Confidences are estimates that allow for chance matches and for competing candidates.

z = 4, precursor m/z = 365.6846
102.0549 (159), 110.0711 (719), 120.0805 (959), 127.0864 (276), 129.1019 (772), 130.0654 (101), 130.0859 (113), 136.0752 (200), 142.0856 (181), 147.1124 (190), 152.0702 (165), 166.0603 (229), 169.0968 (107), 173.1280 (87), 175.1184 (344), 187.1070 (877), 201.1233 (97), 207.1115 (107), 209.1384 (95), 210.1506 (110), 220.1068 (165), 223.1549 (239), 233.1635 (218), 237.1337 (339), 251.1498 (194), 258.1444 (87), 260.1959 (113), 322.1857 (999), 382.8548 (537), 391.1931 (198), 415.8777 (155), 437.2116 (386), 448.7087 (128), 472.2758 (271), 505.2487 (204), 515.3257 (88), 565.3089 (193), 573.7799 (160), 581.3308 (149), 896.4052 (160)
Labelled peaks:
175.1184,y1 +R
322.1857,y2 +F
437.2116,y3 +D
565.3089,y4 +K
391.1931,y6^2+ +SE
896.4052,y7 +D
448.7087,y7^2+
505.2487,y8^2+ +I
573.7799,y9^2+ +H
382.8548,y9^3+
415.8777,y10^3+ +V
187.1070,a2
209.1384,VH-28 internal
223.1549,HI-28 internal
237.1337,VH internal
251.1498,HI internal
258.1444,EK internal
102.0549,imm(E)
110.0711,imm(H)
120.0805,imm(F)
Peptide call: DVVHIDSEKDFR
Assignment confidence: very high
Modifications: none | Monoisotopic mass: 1458.7103 Da | Mass error: -0.7 ppm | Cleavages seen: 9 of 11 | Source protein: Protein disulfide-isomerase A5 (Pdia5, Q921X9) | Location: 150-161 | Species: Mus musculus

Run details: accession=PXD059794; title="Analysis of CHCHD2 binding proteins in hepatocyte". Sampled organism(s): Mus musculus. Conditions of this sample: material: primary hepatocytes; genotype: overexpression of human CHCHD2 (adenovirus); extract: co-immunoprecipitation eluate. The enzyme used for digestion was trypsin. The instrument was Q Exactive HF.